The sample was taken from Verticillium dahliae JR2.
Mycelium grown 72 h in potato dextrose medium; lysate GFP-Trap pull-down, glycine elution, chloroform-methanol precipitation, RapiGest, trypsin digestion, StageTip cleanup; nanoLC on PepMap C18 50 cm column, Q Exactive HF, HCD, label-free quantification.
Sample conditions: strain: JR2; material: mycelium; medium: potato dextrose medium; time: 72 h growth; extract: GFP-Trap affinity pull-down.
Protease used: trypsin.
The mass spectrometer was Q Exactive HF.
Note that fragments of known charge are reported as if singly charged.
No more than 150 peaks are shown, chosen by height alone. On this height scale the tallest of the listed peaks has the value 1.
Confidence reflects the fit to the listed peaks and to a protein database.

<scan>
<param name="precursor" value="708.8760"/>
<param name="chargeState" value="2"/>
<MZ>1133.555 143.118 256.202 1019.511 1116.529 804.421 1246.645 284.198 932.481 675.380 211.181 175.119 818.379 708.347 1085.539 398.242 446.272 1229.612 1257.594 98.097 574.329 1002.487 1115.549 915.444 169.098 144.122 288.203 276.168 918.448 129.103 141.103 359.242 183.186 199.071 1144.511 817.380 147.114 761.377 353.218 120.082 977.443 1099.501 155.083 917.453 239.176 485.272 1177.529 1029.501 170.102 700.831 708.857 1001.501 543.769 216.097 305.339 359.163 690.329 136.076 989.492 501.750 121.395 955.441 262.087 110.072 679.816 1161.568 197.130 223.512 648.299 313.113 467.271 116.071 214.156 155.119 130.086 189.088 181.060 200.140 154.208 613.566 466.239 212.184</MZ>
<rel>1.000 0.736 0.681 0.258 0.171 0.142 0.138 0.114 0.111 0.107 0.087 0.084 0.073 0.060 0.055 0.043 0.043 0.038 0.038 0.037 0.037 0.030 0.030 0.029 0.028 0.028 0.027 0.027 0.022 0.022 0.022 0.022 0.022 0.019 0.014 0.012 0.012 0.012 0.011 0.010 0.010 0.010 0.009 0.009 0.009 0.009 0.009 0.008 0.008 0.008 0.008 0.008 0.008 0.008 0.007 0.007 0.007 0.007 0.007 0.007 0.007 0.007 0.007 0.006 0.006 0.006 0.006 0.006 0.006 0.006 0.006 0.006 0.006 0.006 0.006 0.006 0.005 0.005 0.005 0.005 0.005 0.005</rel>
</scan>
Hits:
#1 [Carbamidomethyl]-LINSQETQSAIR: 70%
Measured neutral mass: 1415.737 Da
Assigned peaks:
| m/z | ion |
|---|---|
| 1133.555 | y10 |
| 143.118 | a1 |
| 256.202 | a2 |
| 1019.511 | y9 |
| 1116.529 | y10-NH3 |
| 804.421 | y7 |
| 1246.645 | y11 |
| 284.198 | b2 |
| 932.481 | y8 |
| 675.380 | y6 |
| 175.119 | y1 |
| 398.242 | b3 |
| 446.272 | y4 |
| 1229.612 | y11-NH3 |
| 574.329 | y5 |
| 1002.487 | y9-NH3 |
| 1115.549 | y10-H2O |
| 144.122 | a1 iso1 |
| 288.203 | y2 |
| 359.242 | y3 |
| 485.272 | b4 |
| 1001.501 | y9-H2O |
| 216.097 | int SQ |
| 501.750 | y9-NH3++ |